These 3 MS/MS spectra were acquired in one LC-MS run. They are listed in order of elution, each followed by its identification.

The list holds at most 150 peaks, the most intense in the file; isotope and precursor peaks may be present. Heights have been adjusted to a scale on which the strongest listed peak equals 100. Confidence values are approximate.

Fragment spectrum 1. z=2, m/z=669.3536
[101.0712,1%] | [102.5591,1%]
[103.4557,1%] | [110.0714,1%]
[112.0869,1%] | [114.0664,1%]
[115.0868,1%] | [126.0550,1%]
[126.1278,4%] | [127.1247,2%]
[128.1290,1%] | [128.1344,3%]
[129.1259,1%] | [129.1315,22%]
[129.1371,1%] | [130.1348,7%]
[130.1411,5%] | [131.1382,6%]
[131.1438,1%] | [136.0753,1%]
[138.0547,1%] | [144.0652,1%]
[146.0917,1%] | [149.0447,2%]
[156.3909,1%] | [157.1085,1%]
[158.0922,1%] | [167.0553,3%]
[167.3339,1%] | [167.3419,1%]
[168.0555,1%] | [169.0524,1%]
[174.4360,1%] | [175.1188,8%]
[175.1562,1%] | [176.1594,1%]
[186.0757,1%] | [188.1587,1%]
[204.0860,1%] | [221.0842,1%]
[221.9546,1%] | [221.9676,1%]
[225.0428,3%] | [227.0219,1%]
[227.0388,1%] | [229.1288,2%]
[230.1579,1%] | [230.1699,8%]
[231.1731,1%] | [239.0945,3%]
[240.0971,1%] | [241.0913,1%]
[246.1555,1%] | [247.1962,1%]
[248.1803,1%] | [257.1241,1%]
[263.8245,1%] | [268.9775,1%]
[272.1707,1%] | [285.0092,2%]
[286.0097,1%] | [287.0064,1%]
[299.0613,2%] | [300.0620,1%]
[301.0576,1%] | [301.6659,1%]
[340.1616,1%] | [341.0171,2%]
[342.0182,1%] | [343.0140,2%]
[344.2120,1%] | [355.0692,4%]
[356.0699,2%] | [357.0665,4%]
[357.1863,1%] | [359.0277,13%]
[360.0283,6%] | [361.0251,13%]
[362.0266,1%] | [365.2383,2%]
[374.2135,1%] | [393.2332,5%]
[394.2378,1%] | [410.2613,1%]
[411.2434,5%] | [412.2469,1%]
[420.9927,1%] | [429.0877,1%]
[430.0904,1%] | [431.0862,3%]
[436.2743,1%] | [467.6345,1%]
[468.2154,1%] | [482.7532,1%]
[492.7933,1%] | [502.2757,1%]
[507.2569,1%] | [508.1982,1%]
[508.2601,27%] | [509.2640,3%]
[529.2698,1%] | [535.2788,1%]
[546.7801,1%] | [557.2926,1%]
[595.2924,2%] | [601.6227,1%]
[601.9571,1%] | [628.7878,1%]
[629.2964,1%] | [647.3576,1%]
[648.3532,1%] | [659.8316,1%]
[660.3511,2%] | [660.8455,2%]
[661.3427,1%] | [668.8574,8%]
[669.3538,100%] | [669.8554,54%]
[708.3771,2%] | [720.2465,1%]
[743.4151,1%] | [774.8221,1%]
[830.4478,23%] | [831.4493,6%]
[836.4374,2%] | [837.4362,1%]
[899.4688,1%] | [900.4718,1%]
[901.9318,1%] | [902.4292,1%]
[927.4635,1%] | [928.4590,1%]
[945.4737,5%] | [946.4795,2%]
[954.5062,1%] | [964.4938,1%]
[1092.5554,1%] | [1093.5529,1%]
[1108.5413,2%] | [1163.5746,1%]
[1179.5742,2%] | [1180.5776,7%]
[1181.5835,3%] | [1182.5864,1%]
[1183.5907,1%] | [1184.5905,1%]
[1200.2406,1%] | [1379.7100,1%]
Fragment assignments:
m/z 101.0712: immonium Q
m/z 112.0869: immonium R-NH3
m/z 126.1278: tag reporter
m/z 127.1247: tag reporter
m/z 128.1290: tag reporter
m/z 128.1344: tag reporter
m/z 129.1259: tag reporter
m/z 129.1315: tag reporter
m/z 129.1371: tag reporter
m/z 130.1348: tag reporter
m/z 130.1411: tag reporter
m/z 131.1382: tag reporter
m/z 131.1438: tag reporter
m/z 136.0753: immonium Y
m/z 157.1085: y(1)-H2O
m/z 158.0922: y(1)-NH3
m/z 175.1188: y(1)
m/z 229.1288: y(2)-NH3
m/z 230.1699: intact tag
m/z 231.1731: intact tag M+1
m/z 246.1555: y(2)
m/z 257.1241: int. QQ
m/z 357.1863: y(3)-NH3
m/z 365.2383: a(1)
m/z 374.2135: y(3)
m/z 393.2332: b(1)
m/z 394.2378: b(1) M+1
m/z 502.2757: y(4)
m/z 508.2601: b(2)
m/z 509.2640: b(2) M+1
m/z 595.2924: b(3)
m/z 660.3511: p-H2O 2+
m/z 660.8455: p-NH3 2+
m/z 661.3427: p-NH3 2+ M+1
m/z 669.3538: p 2+
m/z 669.8554: p 2+ M+1
m/z 708.3771: b(4)
m/z 743.4151: y(6)
m/z 830.4478: y(7)
m/z 831.4493: y(7) M+1
m/z 836.4374: b(5)
m/z 837.4362: b(5) M+1
m/z 927.4635: y(8)-H2O
m/z 945.4737: y(8)
m/z 946.4795: y(8) M+1
m/z 964.4938: b(6)
m/z 1092.5554: b(7)
m/z 1093.5529: b(7) M+1
Ranking:
#1 [+229.1629]-YN[+0.9840]SLQQQAR, probability 99%
Modifications: a TMT 6/10/11-plex tag on the N-terminus and deamidation on N2
Molecular formula: C54[13C]4H93N16[15N]O19
Share of listed intensity explained: 69%
Neutral mass: 1336.693 Da
Order not shown by the fragments: none

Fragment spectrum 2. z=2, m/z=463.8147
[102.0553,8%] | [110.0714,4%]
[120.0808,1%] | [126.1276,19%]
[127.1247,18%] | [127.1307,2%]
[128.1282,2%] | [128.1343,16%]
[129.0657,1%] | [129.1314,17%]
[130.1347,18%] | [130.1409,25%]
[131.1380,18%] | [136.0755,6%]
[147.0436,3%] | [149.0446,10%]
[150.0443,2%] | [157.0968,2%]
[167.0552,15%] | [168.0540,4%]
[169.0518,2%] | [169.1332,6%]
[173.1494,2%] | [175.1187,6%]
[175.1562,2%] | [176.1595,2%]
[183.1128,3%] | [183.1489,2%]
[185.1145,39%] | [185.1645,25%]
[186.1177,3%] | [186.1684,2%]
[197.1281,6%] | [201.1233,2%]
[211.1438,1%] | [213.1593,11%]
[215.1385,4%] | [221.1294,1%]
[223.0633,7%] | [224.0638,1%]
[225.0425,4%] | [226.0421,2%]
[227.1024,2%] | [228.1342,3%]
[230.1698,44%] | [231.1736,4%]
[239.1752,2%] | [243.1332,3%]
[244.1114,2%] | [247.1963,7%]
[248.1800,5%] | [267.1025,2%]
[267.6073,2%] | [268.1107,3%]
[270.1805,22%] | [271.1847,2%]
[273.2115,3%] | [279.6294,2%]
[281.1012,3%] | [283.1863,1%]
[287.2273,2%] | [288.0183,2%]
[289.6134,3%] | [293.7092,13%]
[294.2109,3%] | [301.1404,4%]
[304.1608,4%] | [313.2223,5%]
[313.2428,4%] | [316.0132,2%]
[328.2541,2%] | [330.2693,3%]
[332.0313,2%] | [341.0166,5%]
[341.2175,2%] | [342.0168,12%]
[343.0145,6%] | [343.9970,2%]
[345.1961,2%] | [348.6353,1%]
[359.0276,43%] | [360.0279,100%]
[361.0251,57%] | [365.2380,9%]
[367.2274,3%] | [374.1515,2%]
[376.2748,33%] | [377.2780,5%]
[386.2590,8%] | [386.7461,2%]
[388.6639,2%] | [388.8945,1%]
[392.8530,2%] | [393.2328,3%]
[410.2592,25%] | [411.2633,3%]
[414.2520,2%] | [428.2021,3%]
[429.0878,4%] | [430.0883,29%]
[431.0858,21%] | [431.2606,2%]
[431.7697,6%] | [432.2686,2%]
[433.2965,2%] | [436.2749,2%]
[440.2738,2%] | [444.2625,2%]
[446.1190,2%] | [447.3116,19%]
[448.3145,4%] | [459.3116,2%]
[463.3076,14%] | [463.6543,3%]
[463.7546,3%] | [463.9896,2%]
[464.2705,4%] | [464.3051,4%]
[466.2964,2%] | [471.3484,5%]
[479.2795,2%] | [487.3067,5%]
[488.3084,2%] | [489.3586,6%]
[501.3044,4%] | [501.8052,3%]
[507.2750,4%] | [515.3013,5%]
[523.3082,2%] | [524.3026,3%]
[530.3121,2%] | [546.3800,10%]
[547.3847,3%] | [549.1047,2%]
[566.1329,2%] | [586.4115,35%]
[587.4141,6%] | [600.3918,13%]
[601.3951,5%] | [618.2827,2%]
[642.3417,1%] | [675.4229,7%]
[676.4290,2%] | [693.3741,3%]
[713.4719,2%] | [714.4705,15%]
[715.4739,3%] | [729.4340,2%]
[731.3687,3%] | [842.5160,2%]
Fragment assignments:
m/z 126.1276: tag reporter
m/z 127.1247: tag reporter
m/z 127.1307: tag reporter
m/z 128.1282: tag reporter
m/z 128.1343: tag reporter
m/z 129.1314: tag reporter
m/z 130.1347: tag reporter
m/z 130.1409: tag reporter
m/z 131.1380: tag reporter
m/z 185.1645: a(2)
m/z 186.1684: a(2) M+1
m/z 213.1593: b(2)
m/z 230.1698: intact tag
m/z 231.1736: intact tag M+1
m/z 270.1805: b(3)
m/z 271.1847: b(3) M+1
m/z 313.2223: a(4)
m/z 341.2175: b(4)
m/z 376.2748: y(1)
m/z 377.2780: y(1) M+1
m/z 471.3484: y(2)-H2O
m/z 489.3586: y(2)
m/z 586.4115: y(3)
m/z 587.4141: y(3) M+1
m/z 714.4705: y(5)
m/z 715.4739: y(5) M+1
Ranking:
#1 IVGAPLK[+229.1629], probability 98%
Modifications: a TMT 6/10/11-plex tag on K7
Molecular formula: C41[13C]4H80N9[15N]O10
Share of listed intensity explained: 32%
Neutral mass: 925.615 Da
Order not shown by the fragments: I1-V2

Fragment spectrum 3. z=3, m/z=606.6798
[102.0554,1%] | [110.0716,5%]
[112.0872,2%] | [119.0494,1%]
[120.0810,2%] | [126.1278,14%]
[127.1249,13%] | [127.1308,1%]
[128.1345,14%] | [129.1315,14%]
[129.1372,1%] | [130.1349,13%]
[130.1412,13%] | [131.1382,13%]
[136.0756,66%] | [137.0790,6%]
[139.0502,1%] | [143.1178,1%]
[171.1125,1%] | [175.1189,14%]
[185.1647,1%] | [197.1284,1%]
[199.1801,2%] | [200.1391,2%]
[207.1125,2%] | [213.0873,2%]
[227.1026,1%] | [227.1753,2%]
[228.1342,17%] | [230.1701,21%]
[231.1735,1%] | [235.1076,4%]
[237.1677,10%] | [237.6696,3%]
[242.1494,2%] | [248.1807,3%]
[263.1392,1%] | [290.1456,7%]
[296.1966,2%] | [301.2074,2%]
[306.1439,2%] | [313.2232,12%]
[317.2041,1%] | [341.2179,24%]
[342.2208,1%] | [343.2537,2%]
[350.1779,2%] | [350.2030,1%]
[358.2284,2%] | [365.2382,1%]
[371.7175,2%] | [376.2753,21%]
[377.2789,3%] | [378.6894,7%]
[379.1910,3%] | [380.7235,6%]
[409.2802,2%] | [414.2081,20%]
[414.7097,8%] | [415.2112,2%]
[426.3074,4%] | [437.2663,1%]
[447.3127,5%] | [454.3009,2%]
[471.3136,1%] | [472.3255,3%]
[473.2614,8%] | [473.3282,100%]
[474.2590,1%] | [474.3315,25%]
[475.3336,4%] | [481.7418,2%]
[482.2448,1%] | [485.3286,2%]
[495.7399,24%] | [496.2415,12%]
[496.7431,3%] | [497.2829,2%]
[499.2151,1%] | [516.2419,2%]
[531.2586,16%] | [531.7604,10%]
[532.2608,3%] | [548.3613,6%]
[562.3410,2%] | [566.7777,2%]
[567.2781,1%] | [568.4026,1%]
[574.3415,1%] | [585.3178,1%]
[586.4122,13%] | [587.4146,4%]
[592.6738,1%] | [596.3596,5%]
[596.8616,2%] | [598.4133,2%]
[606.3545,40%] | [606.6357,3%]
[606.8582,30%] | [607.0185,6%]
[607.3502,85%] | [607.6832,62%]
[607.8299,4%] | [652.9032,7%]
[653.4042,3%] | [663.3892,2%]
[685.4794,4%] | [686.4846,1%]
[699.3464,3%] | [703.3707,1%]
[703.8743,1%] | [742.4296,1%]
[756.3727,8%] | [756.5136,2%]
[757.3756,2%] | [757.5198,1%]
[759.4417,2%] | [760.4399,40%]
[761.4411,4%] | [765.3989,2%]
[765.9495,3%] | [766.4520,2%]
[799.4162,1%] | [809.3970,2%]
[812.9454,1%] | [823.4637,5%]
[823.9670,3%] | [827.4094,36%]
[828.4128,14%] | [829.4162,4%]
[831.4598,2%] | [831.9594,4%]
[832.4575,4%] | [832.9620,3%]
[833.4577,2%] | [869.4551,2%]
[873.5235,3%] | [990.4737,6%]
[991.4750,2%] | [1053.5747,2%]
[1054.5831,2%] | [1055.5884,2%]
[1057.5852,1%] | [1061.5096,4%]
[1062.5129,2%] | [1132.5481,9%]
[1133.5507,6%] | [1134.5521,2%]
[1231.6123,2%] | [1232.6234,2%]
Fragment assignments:
m/z 102.0554: immonium E
m/z 126.1278: tag reporter
m/z 127.1249: tag reporter
m/z 127.1308: tag reporter
m/z 128.1345: tag reporter
m/z 129.1315: tag reporter
m/z 129.1372: tag reporter
m/z 130.1349: tag reporter
m/z 130.1412: tag reporter
m/z 131.1382: tag reporter
m/z 136.0756: immonium Y
m/z 137.0790: immonium Y M+1
m/z 143.1178: int. AV-CO
m/z 171.1125: int. AV
m/z 207.1125: int. AY-CO
m/z 213.0873: int. DP
m/z 227.1026: int. PE
m/z 230.1701: intact tag
m/z 231.1735: intact tag M+1
m/z 235.1076: int. AY
m/z 237.1677: y(2) 2+
m/z 237.6696: y(2) 2+ M+1
m/z 242.1494: int. AAV
m/z 306.1439: int. AYA
m/z 358.2284: b(1)
m/z 376.2753: y(1)
m/z 377.2789: y(1) M+1
m/z 473.3282: y(2)
m/z 474.3315: y(2) M+1
m/z 475.3336: y(2) M+2
m/z 568.4026: y(3)-H2O
m/z 586.4122: y(3)
m/z 587.4146: y(3) M+1
m/z 685.4794: y(4)
m/z 686.4846: y(4) M+1
m/z 699.3464: b(4)
m/z 756.3727: b(5)
m/z 756.5136: y(5)
m/z 757.3756: b(5) M+1
m/z 757.5198: y(5) M+1
m/z 799.4162: a(6)
m/z 809.3970: b(6)-H2O
m/z 827.4094: b(6)
m/z 828.4128: b(6) M+1
m/z 829.4162: b(6) M+2
m/z 990.4737: b(7)
m/z 991.4750: b(7) M+1
m/z 1061.5096: b(8)
m/z 1062.5129: b(8) M+1
m/z 1132.5481: b(9)
m/z 1133.5507: b(9) M+1
m/z 1134.5521: b(9) M+2
m/z 1231.6123: b(10)
m/z 1232.6234: b(10) M+1
Ranking:
#1 [+229.1629]-QDPEGAYAAVIPK[+229.1629] as its M+1 isotope, probability 99%
Modifications: a TMT 6/10/11-plex tag on the N-terminus and a TMT 6/10/11-plex tag on K13
Molecular formula: C77[13C]8H135N17[15N]2O24
Share of listed intensity explained: 45%
Neutral mass: 1817.018 Da (M+1 peak)
Order not shown by the fragments: D2-E4

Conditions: The biological material was derived from Oceanidesulfovibrio marinus. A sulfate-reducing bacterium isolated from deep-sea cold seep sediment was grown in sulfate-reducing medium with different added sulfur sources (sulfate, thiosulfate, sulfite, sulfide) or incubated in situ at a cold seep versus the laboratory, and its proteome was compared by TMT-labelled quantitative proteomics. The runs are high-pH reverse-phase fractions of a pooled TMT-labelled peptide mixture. Conditions of this sample: run type: fraction series; strain: CS1; material: cells. The enzyme used for digestion was trypsin. Instrument: Q Exactive Plus; fragmentation: HCD.